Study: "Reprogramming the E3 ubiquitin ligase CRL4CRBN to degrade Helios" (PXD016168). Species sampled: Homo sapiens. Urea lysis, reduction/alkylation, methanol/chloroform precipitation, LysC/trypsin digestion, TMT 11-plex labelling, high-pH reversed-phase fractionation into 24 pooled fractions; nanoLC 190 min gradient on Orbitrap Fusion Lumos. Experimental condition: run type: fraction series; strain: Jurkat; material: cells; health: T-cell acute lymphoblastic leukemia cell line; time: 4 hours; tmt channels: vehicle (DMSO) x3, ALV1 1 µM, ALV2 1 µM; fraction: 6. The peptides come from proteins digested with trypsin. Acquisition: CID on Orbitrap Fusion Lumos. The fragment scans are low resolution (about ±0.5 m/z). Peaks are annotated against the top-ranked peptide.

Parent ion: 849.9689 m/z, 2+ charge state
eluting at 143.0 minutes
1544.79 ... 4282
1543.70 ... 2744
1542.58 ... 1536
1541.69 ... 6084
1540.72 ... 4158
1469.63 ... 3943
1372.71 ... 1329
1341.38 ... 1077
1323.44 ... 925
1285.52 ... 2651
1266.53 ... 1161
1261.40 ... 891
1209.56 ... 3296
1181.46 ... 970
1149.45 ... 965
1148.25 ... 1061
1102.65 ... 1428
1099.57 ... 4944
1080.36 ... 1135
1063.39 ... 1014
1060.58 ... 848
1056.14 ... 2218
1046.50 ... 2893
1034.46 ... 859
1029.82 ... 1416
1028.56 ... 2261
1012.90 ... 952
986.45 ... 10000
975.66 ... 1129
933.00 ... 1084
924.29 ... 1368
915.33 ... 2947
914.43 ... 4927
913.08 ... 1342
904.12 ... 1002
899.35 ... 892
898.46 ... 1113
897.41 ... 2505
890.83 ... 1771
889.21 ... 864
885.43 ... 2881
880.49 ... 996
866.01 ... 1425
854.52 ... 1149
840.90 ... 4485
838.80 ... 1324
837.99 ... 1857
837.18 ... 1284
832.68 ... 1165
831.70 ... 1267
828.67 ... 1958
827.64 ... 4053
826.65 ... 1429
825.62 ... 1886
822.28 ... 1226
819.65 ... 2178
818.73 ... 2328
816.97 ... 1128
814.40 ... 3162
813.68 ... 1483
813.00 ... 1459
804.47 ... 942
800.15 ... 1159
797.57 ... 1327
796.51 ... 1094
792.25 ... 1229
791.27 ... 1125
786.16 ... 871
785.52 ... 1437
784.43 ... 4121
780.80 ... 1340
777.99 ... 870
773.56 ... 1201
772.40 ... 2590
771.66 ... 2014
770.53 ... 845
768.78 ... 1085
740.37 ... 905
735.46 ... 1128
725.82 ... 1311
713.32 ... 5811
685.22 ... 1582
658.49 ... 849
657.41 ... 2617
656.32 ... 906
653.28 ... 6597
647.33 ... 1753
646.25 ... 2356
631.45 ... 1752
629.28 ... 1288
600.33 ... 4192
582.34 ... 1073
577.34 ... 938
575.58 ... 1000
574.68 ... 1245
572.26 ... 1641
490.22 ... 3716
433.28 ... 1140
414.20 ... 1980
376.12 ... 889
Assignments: 986.45 y7+ | 653.28 y4+ | 713.32 b4+ | 1099.57 y8+ | 840.90 precursor-H2O++ | 600.33 b3+ | 784.43 y5+ | 490.22 y3+ | 1209.56 b8+ | 814.40 b5+ | 1046.50 b7+ | 885.43 y6+ | 1285.52 y9+ | 897.41 b6-H2O+ | 1028.56 b7-H2O+ | 414.20 b2+ | 572.26 a3+ | 785.52 y5+ 13C | 1372.71 y10+ | 1266.53 b9+ | 433.28 y2+ | 898.46 b6-H2O+ 13C | 582.34 b3-H2O+ | 376.12 y1+
Candidate: (tmt)-PSWITTMYGGK(tmt)
Assignment confidence: 99%
Formula: C73[13C]8H125N15[15N]2O20S; Theoretical neutral mass: 1697.9217 Da; Mass error: +0.9 ppm; Share of listed intensity explained: 38%; Cleavages seen: 10 of 10; Protein's organism: Homo sapiens; Order taken from the database: none